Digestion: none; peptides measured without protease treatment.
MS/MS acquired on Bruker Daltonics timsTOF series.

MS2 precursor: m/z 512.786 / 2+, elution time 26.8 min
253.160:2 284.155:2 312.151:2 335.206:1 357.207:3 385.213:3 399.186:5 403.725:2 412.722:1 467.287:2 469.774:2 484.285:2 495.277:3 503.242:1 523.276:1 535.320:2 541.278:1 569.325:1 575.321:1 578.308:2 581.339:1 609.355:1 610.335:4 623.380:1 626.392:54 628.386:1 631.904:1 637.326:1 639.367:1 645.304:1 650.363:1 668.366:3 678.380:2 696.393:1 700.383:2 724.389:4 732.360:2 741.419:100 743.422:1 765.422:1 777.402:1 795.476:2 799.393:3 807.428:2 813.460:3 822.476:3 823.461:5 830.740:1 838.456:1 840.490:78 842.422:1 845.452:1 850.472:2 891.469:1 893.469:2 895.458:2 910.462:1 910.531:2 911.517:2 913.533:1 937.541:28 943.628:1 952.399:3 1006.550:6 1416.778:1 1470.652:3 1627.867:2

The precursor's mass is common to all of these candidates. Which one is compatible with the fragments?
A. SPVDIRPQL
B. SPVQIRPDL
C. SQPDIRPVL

Option A.

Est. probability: 99%
Fragment ions: b3 at 284.16 | PVD internal at 312.15 | y3 at 357.21 | DIR internal at 385.21 | b4 at 399.19 | VDIR internal at 484.29 | PVDIR internal at 581.34 | y5-NH3 at 609.36 | y5 at 626.39 | b6-H2O at 650.36 | b6 at 668.37 | PVDIRP internal at 678.38 | y6-NH3 at 724.39 | y6 at 741.42 | b7 at 765.42 | y7-H2O at 822.48 | y7-NH3 at 823.46 | y7 at 840.49 | b8 at 893.47 | y8 at 937.54